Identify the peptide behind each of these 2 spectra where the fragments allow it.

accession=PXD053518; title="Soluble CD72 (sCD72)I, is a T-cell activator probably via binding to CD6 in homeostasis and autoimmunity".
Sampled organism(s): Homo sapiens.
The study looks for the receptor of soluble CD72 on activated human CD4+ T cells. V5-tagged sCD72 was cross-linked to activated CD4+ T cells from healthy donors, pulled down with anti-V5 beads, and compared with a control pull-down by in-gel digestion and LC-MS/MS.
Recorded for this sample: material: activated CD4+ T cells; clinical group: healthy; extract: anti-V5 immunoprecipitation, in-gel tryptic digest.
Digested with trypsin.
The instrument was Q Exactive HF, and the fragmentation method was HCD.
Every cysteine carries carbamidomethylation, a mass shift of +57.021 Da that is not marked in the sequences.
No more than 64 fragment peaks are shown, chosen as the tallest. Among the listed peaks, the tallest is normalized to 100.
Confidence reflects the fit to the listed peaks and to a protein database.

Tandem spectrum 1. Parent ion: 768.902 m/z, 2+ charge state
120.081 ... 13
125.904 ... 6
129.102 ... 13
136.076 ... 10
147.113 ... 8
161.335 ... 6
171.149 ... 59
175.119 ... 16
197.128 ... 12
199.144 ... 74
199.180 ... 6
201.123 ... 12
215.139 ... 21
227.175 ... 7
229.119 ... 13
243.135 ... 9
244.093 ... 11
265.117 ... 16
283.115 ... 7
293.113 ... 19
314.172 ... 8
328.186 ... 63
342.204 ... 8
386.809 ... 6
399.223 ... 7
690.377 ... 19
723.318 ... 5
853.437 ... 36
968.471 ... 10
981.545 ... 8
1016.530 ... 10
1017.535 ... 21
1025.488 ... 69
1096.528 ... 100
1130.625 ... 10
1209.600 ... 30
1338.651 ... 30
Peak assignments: no assignments
Proposed peptide: unassigned

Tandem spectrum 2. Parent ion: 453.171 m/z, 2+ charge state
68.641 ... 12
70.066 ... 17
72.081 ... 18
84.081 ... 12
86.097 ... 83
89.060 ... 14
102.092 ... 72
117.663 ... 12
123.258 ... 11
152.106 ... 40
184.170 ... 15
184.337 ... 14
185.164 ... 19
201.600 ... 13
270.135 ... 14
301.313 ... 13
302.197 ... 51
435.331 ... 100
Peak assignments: no assignments
Proposed peptide: no reliable match